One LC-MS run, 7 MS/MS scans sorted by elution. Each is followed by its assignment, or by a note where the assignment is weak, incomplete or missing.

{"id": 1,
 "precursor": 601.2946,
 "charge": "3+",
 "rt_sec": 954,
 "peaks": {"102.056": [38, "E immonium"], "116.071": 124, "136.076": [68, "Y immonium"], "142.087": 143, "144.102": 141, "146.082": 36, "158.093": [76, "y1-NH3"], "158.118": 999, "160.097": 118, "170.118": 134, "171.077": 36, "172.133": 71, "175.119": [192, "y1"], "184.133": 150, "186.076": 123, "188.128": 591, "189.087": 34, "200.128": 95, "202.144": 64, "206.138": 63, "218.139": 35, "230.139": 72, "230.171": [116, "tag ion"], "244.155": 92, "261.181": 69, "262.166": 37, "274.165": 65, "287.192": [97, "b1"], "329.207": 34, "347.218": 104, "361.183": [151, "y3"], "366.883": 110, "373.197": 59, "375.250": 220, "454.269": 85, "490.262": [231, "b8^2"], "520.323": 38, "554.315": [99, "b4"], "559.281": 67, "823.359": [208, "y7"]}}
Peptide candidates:
#1 (tmt)-GPP(ox)GPRGDP(ox)GYEGER - 35%

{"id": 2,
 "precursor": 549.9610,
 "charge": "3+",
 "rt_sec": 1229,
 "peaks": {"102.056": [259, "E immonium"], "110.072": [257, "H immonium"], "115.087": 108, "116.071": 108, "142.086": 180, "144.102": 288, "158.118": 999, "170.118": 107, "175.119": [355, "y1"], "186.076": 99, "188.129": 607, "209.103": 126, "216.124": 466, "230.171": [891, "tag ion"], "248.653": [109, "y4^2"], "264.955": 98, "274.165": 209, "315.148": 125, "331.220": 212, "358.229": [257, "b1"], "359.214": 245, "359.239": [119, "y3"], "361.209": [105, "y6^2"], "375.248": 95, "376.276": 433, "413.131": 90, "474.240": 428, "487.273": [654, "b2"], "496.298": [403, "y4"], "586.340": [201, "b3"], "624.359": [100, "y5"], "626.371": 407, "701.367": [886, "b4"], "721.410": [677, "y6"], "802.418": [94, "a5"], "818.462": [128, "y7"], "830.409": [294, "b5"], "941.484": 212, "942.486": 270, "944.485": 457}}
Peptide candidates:
#1 (tmt)-QEVDEPPQHALR - 99%
Theoretical neutral mass: 1646.8579 Da
Species: Mus musculus

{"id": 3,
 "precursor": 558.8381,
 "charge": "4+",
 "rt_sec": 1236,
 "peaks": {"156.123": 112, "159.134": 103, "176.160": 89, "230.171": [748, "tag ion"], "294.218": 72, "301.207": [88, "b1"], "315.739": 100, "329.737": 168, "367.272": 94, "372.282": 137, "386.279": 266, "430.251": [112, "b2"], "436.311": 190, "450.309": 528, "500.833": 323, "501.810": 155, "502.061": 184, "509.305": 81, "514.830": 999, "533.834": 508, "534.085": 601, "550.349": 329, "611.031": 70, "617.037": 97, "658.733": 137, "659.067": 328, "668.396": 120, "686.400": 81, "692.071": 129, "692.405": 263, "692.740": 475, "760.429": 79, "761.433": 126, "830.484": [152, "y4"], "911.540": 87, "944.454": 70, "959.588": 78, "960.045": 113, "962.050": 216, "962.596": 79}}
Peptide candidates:
#1 (tmt)-AEK(tmt)EEK(tmt)PEK(succ)K(tmt) - 35%

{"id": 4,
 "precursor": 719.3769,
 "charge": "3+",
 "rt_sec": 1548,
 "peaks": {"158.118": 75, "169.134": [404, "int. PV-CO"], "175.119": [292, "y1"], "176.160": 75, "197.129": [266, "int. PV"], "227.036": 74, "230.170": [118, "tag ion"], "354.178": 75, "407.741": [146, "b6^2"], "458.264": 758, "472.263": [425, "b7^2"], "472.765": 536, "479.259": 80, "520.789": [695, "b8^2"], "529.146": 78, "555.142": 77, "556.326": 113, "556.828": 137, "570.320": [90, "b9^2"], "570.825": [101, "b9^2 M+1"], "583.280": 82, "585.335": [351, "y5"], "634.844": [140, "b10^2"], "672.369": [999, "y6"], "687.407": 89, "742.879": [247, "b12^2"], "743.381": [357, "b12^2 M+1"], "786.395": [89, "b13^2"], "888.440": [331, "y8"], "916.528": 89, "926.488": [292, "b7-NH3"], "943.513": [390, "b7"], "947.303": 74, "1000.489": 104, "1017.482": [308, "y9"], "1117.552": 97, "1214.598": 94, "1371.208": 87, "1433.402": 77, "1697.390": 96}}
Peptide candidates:
#1 (tmt)-NRVGTGEPVETDSPVE(me)AR - 35%

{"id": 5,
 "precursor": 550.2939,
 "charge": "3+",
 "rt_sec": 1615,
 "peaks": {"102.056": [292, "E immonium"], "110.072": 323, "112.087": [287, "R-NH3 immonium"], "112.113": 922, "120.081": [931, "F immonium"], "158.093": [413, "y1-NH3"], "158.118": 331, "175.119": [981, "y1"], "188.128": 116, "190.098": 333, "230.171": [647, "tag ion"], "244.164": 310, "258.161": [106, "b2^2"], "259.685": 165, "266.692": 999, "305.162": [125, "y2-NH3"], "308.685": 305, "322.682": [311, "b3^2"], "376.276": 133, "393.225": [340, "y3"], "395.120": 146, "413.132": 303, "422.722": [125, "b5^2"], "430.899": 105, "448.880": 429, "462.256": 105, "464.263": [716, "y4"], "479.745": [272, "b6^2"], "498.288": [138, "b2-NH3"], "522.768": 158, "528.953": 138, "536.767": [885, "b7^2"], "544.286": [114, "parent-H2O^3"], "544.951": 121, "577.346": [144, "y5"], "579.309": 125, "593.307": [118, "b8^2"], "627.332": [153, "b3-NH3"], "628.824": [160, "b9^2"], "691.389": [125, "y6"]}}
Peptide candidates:
#1 (tmt)-REEAENNLAAFR - 99%
Theoretical neutral mass: 1647.8532 Da
Species: Mus musculus

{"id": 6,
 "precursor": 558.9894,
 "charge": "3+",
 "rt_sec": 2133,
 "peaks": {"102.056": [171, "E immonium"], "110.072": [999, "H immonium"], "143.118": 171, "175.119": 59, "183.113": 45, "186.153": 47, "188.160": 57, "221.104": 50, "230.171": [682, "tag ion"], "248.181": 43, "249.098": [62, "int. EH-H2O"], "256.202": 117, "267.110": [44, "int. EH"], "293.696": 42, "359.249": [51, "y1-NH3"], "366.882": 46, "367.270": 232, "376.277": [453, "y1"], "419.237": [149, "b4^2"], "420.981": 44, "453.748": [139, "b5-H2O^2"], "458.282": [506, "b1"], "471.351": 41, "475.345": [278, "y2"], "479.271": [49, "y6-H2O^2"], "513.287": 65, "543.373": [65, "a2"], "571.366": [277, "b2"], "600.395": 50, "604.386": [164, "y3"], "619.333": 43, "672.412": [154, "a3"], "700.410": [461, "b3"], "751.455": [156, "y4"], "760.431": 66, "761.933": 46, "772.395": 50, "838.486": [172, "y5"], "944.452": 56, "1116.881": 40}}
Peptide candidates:
#1 (tmt)-K(succ)IEHSFEVK(tmt) - 90%
Theoretical neutral mass: 1673.9394 Da

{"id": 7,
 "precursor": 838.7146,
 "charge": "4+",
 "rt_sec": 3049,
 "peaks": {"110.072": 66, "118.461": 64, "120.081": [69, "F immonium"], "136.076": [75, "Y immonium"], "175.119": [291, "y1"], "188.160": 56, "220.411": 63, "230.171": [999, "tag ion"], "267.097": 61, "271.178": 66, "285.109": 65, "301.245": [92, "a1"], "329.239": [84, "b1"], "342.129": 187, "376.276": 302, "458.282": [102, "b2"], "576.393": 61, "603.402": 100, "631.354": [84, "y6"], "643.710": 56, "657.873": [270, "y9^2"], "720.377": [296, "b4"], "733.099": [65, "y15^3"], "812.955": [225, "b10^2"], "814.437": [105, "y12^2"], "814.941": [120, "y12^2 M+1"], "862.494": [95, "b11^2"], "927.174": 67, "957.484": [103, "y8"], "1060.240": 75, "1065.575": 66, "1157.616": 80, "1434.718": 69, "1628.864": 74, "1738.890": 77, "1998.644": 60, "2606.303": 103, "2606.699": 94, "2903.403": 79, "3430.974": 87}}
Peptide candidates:
#1 (tmt)-VEFDTFGELK(tmt)VPTDK(tmt)YYGAQTVR with an M+1 precursor - 90%
Theoretical neutral mass: 3349.8167 Da
Species: Mus musculus

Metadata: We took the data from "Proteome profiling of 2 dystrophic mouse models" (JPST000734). The sample was obtained from Mus musculus. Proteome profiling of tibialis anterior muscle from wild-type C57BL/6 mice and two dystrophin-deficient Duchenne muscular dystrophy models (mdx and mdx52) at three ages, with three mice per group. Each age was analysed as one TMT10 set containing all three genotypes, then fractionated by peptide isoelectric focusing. Sample conditions: strain: C57BL/6 background; material: tibialis anterior muscle; health: mixed: healthy and Duchenne muscular dystrophy models; time: 80 weeks of age; multiplexed genotypes: wild type, mdx, mdx52 (3 mice each); fraction: IEF fraction 65. Peptides were generated by digestion with trypsin. The peptide ions were fragmented by HCD; the mass spectrometer was Q Exactive.